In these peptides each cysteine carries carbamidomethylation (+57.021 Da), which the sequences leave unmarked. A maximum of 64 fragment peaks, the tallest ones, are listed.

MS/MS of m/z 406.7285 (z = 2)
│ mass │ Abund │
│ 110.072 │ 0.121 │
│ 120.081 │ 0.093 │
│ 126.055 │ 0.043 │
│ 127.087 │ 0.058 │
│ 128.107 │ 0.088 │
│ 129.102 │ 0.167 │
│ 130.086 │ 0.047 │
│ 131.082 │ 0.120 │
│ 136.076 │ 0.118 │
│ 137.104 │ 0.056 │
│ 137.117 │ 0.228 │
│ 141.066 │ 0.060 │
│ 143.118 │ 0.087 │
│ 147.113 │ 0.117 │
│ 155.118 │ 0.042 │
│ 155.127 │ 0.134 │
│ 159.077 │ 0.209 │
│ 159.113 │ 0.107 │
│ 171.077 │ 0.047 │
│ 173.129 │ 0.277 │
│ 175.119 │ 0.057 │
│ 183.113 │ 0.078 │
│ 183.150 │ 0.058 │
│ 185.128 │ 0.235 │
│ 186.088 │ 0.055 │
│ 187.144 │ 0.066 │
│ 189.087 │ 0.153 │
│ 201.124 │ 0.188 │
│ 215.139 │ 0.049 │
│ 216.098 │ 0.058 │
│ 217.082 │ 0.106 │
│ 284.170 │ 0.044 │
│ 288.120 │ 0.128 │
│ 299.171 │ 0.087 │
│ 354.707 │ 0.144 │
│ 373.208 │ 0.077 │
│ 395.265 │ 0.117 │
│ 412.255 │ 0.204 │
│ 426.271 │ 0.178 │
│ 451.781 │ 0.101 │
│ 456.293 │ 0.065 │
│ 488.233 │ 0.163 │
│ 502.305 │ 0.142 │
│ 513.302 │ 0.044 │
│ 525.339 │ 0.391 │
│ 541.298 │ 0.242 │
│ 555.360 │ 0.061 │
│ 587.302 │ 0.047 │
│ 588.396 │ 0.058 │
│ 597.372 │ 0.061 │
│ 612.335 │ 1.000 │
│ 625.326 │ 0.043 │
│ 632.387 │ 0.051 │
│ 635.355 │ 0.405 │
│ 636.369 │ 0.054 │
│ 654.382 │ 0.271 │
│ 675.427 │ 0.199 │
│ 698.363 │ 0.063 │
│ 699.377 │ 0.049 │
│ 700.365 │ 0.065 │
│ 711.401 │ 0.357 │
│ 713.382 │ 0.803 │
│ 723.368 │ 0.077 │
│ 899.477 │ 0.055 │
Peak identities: 173.129 a2+; 183.113 b2-H2O+; 185.128 y1+; 201.124 b2+; 288.120 internal TAD; 426.271 y3+; 541.298 y4+; 612.335 y5+; 713.382 y6+
Plausible peptides:
1) VTADQLR[Label:13C(6)15N(4)], secure, 99%
Mods: a heavy SILAC label on R7 | Chemical formula: C27[13C]6H59N7[15N]4O12 | Backbone bonds with an ion: 5 of 6 | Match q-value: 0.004 | From protein: Endothelin-converting enzyme 1 (ECE1, P42892) | Protein positions: 544-550 | Organism: Homo sapiens | Neutral mass: 811.442 Da | Order not fixed by the main ion series: Q5-L6

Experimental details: The sample under study is from Homo sapiens. Sample details: strain: Jurkat T cells with heavy-labelled Raji B cells; material: PD-1-OST affinity-purified complexes from cell lysate; extract: Strep-Tactin affinity purification. Proteolysis: trypsin. Instrument | Orbitrap Fusion Lumos. The peak lists were processed by MaxQuant, which moves fragments of known charge to their 1+ m/z.